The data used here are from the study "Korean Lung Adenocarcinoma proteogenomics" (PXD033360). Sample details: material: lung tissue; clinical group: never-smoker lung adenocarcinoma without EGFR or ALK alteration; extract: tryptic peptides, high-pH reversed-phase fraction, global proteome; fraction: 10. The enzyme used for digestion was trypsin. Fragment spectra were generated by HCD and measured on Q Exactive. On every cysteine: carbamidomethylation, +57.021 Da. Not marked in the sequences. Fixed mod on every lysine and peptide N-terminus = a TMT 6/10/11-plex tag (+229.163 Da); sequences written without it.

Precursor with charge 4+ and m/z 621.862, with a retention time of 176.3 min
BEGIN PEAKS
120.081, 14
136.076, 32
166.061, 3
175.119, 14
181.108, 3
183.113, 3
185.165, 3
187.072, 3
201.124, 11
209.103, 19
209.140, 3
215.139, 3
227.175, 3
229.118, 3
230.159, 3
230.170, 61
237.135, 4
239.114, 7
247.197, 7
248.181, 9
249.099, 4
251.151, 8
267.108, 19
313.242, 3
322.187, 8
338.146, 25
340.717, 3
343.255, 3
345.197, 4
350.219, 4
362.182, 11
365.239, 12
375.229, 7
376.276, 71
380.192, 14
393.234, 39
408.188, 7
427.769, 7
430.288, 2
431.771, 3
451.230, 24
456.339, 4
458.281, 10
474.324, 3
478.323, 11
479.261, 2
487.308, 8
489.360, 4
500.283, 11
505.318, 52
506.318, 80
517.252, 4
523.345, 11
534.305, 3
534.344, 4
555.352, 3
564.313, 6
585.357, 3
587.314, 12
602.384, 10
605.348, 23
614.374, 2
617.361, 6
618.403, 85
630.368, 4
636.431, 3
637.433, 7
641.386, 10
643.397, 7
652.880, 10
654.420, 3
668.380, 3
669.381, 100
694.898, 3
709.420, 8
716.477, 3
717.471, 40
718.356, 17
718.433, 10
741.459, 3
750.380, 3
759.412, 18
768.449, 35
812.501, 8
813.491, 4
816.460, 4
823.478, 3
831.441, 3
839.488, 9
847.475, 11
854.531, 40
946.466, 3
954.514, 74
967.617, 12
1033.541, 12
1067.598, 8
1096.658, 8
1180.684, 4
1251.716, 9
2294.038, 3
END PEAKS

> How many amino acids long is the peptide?
Residue count: 17.

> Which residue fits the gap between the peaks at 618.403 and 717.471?
Here the gap is 99.068, a match for valine (V) with its residue mass of 99.068.

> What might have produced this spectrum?
YIYVADILAHEIHVLEK
Probability correct: 0.99

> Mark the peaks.
  136.076 imm. Y
  181.108 internal-AH-CO
  187.072 internal-AD
  201.124 internal-DI-CO
  209.103 internal-AH
  209.140 internal-HV-CO
  227.175 internal-IL
  229.118 internal-DI
  230.170 intact tag
  237.135 internal-HV
  239.114 internal-HE-CO
  249.099 internal-HE-H2O
  251.151 internal-IH
  267.108 internal-HE
  322.187 internal-LAH
  338.146 internal-AHE
  350.219 internal-IHV
  362.182 internal-HEI-H2O
  365.239 a1
  376.276 y1
  380.192 internal-HEI
  393.234 b1
  427.769 y5²⁺
  451.230 internal-LAHE
  478.323 a2
  479.261 internal-EIHV
  487.308 y2-H2O
  505.318 y2
  506.318 b2
  517.252 internal-HEIH
  617.361 y8²⁺
  618.403 y3
  641.386 a3
  652.880 y9²⁺
  669.381 b3
  694.898 b10²⁺
  709.420 y10²⁺
  717.471 y4
  759.412 b11²⁺
  768.449 b4
  823.478 y12²⁺
  839.488 b5
  854.531 y5
  954.514 b6
  967.617 y6
  1067.598 b7
  1096.658 y7
  1180.684 b8
  1251.716 b9

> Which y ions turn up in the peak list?
y1, y2, y3, y4, y5, y6, y7, y8, y9, y10 and y12.

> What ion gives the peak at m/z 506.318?
The ion at m/z 506.318 is b2, corresponding to the first 2 residues (YI), charge 1+.

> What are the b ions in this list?
b1, b2, b3, b4, b5, b6, b7, b8, b9, b10 and b11.